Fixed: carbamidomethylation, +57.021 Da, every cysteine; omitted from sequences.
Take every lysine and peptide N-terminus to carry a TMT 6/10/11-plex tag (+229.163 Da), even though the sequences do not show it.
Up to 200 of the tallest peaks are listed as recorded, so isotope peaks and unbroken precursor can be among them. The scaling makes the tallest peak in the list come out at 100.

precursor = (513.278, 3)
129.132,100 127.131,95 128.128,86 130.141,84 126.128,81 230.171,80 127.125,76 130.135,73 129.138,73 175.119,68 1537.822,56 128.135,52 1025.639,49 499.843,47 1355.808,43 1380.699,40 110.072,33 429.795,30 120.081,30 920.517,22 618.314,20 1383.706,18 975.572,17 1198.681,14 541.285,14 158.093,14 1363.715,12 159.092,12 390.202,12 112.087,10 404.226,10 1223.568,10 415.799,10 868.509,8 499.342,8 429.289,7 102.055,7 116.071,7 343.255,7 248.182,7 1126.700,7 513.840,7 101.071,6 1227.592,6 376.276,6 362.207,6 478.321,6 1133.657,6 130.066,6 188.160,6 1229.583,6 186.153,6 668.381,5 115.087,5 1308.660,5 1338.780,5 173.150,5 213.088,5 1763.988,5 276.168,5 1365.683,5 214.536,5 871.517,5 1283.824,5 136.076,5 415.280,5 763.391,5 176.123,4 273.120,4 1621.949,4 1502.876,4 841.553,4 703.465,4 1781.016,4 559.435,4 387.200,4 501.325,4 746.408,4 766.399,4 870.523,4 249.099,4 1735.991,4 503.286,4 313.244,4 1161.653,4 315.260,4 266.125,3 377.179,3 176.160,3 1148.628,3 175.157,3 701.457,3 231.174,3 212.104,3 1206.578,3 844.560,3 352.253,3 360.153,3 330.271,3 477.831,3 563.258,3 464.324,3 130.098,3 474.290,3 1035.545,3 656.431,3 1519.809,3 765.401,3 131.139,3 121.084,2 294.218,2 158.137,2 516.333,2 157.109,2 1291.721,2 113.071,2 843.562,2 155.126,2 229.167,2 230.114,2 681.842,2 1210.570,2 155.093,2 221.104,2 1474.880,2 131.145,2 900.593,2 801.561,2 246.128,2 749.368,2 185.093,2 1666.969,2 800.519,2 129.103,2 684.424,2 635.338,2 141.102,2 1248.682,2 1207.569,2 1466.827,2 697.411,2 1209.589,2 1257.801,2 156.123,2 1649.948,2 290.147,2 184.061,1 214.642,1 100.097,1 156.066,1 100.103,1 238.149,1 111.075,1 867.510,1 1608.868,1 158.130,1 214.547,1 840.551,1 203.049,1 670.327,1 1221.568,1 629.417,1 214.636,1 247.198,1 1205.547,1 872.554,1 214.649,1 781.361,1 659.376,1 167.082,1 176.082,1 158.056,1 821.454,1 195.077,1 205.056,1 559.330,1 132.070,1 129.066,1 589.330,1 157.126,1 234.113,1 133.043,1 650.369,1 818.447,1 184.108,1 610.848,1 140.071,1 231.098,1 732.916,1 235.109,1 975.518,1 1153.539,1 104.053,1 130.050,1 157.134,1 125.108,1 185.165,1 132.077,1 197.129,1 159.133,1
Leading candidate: CIDKWSDR
P(correct): 99%
Next best: nothing close
Calculated mass: 1536.8124 Da
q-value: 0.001
Protein match: RING finger protein 141 (RNF141, Q8WVD5)
Taxon: Homo sapiens
Observed mass: 1536.812 Da
Order taken from the database: none
Ions assigned:
ion	m/z
imm(R-NH3)	112.087
tag reporter	126.128
tag reporter	127.125
tag reporter	127.131
tag reporter	128.128
tag reporter	128.135
tag reporter	129.132
tag reporter	129.138
tag reporter	130.135
tag reporter	130.141
tag reporter	131.139
tag reporter	131.145
imm(C(cam))	133.043
y1-H2O+	157.109
y1-NH3+	158.093
imm(W)	159.092
y1+	175.119
y1+ iso1	176.123
whole tag	230.171
whole tag iso1	231.174
y2-NH3+	273.120
y2+	290.147
y3-NH3+	360.153
a1+	362.207
y3+	377.179
b1+	390.202
b2+	503.286
y4+	563.258
b3+	618.314
internal DKW	659.376
internal DKWS	746.408
y5+	920.517
b4+	975.572
y6+	1035.545
a5+	1133.657
y7+	1148.628
b5+	1161.653
b6+	1248.682
b7+	1363.715
precursor+	1537.822

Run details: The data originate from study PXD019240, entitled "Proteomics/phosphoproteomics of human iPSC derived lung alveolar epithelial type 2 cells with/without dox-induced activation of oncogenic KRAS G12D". Sample species: Homo sapiens. Conditions of this sample: strain: iPSC line with NKX2-1 GFP and SFTPC tdTomato reporters; material: iPSC-derived alveolar epithelial type 2 cells; genotype: doxycycline-inducible KRAS G12D in AAVS1; extract: whole proteome; tmt mix: doxycycline vs vehicle. Protease: trypsin. The instrument used was Q Exactive HF-X. Fragment m/z values are singly charged equivalents where a charge could be assigned, and as recorded otherwise.